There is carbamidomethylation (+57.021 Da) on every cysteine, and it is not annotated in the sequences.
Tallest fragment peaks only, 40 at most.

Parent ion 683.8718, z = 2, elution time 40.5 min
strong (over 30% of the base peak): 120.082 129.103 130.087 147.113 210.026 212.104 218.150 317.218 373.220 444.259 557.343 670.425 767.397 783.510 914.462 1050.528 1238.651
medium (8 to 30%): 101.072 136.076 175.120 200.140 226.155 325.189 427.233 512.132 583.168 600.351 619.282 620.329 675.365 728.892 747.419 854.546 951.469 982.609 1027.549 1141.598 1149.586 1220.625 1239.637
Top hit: KPNLFFSTDVAK [very strong, 99%]
Modified residues: none; Calculated mass: 1365.7293 Da; Explained intensity: 61%; Backbone bonds with an ion: 9 of 11; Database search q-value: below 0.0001; Species: Gibberella zeae; Neutral mass: 1365.729 Da; Order not shown by the fragments: S7-D9
Assigned peaks: 120.08 immonium F, 129.10 y1-H2O, 130.09 y1-NH3, 147.11 y1, 200.14 y2-H2O, 212.10 internal-PN, 218.15 y2, 226.16 b2, 317.22 y3, 325.19 internal-PNL, 600.35 b5, 620.33 y6, 675.37 prec-NH3++, 747.42 b6, 767.40 y7, 914.46 y8, 1027.55 y9, 1050.53 b9, 1141.60 y10, 1149.59 b10, 1220.63 b11, 1238.65 y11

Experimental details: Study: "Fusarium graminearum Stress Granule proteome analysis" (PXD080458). Sample origin: Fusarium graminearum. Experimental condition: extract: stress granule-enriched fraction. Protease for the digest: trypsin. Instrument: Q Exactive.